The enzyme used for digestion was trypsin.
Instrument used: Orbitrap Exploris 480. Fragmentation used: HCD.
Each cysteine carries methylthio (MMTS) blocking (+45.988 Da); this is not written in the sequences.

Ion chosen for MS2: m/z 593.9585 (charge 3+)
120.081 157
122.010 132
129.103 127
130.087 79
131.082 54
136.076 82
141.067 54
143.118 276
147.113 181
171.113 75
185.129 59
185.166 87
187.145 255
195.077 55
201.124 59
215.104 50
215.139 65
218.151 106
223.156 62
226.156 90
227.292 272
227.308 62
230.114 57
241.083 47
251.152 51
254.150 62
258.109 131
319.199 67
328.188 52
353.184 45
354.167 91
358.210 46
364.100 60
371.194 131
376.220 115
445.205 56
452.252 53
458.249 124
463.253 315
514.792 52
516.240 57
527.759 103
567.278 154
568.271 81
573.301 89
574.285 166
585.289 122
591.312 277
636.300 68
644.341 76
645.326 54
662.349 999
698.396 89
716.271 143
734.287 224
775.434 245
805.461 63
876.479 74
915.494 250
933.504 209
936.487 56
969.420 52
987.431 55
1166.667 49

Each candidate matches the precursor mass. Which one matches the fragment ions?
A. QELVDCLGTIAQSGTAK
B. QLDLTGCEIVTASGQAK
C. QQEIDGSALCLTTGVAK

(A)

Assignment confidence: very high
Peak identities: y1-H2O+ = 129.10, y1-NH3+ = 130.09, LG-CO internal = 143.12, y1+ = 147.11, LG internal = 171.11, IA internal = 185.13, TI-CO internal = 187.15, y2-NH3+ = 201.12, VD internal = 215.10, TI internal = 215.14, y2+ = 218.15, a2+ = 230.11, b2-NH3+ = 241.08, b2+ = 258.11, y3+ = 319.20, LVD internal = 328.19, b3-H2O+ = 353.18, b3-NH3+ = 354.17, y4-H2O+ = 358.21, VDC internal = 364.10, b3+ = 371.19, y4+ = 376.22, b4-H2O+ = 452.25, y10-H2O++ = 458.25, y5+ = 463.25, y11-H2O++ = 514.79, b5-H2O+ = 567.28, y6-H2O+ = 573.30, y6-NH3+ = 574.29, b5+ = 585.29, y6+ = 591.31, y7-H2O+ = 644.34, y7-NH3+ = 645.33, y7+ = 662.35, b6-H2O+ = 716.27, b6+ = 734.29, y8+ = 775.43, y9+ = 876.48, y10-H2O+ = 915.49, y10+ = 933.50, b9-H2O+ = 987.43